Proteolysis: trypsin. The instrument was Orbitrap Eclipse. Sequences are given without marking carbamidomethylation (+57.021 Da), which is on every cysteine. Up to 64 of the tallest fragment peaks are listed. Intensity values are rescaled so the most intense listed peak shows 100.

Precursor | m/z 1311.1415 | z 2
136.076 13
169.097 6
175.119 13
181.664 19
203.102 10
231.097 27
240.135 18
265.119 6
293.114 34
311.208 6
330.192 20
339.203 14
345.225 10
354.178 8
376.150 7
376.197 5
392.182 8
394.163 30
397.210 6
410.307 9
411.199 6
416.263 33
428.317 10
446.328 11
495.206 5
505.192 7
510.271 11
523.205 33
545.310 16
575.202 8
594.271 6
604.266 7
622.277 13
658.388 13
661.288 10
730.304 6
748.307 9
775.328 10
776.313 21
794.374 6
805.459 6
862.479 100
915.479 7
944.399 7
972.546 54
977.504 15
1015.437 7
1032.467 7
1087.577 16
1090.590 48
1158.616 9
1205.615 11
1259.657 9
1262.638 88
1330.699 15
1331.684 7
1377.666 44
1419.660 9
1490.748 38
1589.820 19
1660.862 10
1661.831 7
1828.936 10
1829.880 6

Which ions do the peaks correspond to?
y(1) +R 175.119; y(3) +GI 345.225; y(4) +A 416.263; y(5) +E 545.310; y(6) +L 658.388; y(7) +F 805.459; y(8) +G 862.479; y(9) +D 977.504; y(10) +L 1090.590; y(11) +D 1205.615; y(12) +G 1262.638; y(13) +D 1377.666; y(14) +L 1490.748; y(15) +V 1589.820; y(16) +A 1660.862; y(18) +PA 1828.936; b(2) +TE 231.097; b(3) +Y 394.163; b(4) +E 523.205; b(5) +V 622.277; b(10) 1032.467; b(3)-H2O 376.150; b(4)-H2O 505.192; b(5)-H2O 604.266; b(6)-H2O 661.288; b(7)-H2O 775.328; b(7)-NH3 776.313; b(9)-NH3 944.399; b(10)-NH3 1015.437; a(2) 203.102; a(4) 495.206; int(PA) 169.097; int(PAA) 240.135; int(EY-CO) 265.119; int(EY) 293.114; int(PAAV) 339.203; int(NPAA) 354.178; int(YEV) 392.182; imm Y 136.076

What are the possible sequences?
#1 TEYEVGNPAAVLDGDLDGFLEAGIR - 99%